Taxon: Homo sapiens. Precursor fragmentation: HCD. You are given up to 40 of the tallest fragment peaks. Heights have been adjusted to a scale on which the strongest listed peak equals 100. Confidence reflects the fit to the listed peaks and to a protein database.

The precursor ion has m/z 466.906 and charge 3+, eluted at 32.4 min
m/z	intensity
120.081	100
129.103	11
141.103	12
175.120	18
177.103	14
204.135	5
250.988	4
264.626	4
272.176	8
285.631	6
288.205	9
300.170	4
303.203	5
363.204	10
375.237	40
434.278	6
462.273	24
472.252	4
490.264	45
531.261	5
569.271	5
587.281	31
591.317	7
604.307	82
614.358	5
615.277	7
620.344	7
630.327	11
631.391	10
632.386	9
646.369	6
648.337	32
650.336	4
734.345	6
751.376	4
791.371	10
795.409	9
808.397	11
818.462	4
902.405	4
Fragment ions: 175.120 -> y1, 288.205 -> y2, 375.237 -> y3, 490.264 -> y4, 604.307 -> y5, 751.376 -> y6, 808.397 -> y7, 363.204 -> b3, 462.273 -> b4, 591.317 -> b5, 648.337 -> b6, 795.409 -> b7, 472.252 -> y4-H2O, 587.281 -> y5-NH3, 734.345 -> y6-NH3, 791.371 -> y7-NH3, 630.327 -> b6-H2O, 434.278 -> a4, 620.344 -> a6, 120.081 -> immonium F
Suggested sequence: KYAVEGFNDSLR
Certainty: 0.99
Molecular formula: C62H95N17O20
Theoretical neutral mass: 1397.6939 Da
Bond coverage: 9 of 11
Neutral mass: 1397.696 Da